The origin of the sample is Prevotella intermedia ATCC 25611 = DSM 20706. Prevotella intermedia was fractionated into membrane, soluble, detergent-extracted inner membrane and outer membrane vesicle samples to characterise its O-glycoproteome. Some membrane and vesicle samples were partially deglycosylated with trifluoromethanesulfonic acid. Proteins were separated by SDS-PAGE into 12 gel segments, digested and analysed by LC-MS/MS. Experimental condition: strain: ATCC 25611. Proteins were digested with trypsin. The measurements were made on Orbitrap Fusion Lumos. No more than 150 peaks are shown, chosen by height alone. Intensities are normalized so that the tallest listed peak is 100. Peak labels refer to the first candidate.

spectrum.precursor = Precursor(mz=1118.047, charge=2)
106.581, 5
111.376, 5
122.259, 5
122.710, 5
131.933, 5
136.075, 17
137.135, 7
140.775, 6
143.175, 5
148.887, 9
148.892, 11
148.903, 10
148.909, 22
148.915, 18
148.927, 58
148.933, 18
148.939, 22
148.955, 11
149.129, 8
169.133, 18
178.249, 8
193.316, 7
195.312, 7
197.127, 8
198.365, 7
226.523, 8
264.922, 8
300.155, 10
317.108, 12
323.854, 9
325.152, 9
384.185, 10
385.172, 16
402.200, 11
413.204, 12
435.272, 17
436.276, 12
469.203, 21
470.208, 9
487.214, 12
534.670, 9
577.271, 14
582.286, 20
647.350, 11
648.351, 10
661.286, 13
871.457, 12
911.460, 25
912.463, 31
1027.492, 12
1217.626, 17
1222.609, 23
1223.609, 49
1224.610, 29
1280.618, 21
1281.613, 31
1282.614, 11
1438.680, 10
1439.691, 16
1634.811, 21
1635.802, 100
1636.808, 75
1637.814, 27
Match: not identified
Measured neutral mass: 2234.079 Da